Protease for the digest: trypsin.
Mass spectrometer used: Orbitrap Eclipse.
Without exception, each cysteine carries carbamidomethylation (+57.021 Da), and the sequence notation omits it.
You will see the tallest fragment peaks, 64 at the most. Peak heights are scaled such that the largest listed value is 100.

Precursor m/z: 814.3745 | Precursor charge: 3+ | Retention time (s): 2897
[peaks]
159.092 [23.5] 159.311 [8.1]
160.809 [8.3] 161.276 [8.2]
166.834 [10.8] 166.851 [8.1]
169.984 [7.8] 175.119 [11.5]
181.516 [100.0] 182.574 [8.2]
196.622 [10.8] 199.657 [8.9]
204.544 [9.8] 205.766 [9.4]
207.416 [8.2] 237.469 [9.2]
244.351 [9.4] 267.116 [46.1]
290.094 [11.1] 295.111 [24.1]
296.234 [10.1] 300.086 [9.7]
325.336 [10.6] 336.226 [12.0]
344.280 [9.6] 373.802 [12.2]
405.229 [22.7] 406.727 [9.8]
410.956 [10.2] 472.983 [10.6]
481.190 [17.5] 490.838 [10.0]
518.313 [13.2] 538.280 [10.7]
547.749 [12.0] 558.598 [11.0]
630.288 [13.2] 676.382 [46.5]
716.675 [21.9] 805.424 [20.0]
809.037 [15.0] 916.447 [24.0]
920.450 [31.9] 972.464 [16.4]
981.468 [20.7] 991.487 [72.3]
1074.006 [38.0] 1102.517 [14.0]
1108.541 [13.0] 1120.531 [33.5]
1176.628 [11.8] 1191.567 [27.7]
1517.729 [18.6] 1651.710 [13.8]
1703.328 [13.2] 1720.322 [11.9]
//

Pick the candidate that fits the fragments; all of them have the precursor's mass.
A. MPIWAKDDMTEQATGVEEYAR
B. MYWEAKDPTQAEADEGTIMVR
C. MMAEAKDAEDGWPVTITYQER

Answer: B

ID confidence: confident
Matched peaks: 159.092 (Imm-W) | 175.119 (y1) | 267.116 (a2) | 295.111 (b2) | 405.229 (y3) | 481.190 (b3) | 518.313 (y4) | 676.382 (y6) | 805.424 (y7) | 916.447 (y17++) | 920.450 (y8) | 972.464 (y18-NH3++) | 991.487 (y9) | 1074.006 (y19++) | 1102.517 (y10-H2O) | 1120.531 (y10) | 1191.567 (y11) | 1517.729 (y14)